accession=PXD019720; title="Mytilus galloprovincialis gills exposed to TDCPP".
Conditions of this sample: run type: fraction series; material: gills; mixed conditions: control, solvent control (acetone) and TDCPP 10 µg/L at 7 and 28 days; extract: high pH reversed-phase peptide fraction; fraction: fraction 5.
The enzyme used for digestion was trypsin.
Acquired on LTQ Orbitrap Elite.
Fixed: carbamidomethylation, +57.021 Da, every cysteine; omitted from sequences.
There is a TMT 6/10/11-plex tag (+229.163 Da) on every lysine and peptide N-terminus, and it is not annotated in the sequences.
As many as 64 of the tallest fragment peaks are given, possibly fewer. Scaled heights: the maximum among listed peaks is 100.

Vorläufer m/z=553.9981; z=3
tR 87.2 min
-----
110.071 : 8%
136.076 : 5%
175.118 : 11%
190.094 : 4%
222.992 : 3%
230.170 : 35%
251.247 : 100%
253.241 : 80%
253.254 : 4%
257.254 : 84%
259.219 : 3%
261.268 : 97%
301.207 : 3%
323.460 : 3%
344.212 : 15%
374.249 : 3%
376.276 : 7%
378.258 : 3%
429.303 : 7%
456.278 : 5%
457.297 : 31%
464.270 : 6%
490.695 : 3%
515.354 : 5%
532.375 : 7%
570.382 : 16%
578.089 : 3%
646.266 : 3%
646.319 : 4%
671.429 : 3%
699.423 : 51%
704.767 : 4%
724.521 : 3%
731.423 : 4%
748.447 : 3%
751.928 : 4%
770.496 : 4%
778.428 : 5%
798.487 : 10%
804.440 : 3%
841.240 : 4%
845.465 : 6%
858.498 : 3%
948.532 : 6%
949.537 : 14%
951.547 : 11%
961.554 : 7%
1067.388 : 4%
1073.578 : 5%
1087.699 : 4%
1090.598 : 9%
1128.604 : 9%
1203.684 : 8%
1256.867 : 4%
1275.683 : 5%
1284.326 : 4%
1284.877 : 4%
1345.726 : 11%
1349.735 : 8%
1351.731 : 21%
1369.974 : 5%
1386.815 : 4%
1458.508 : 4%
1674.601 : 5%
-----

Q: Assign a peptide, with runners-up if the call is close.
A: NLIEVNTDKR
Assignment confidence: 99%

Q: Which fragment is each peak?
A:
175.118	y1
230.170	tag ion
344.212	b1
429.303	a2
457.297	b2
515.354	y2-NH3
532.375	y2
570.382	b3
671.429	a4
699.423	b4
731.423	y4-NH3
748.447	y4
770.496	a5
798.487	b5
845.465	y5-NH3
961.554	y6
1073.578	y7-NH3
1090.598	y7
1128.604	b8
1203.684	y8

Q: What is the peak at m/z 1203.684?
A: Assignment for m/z 1203.684: y8, i.e. the last 8 residues (IEVNTDKR), charge 1+.

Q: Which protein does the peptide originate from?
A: Sulfide:quinone oxidoreductase, mitochondrial (MGAL_10B058865, A0A8B6HA03), residues 249 to 258.

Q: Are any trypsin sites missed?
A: 1 (after K9).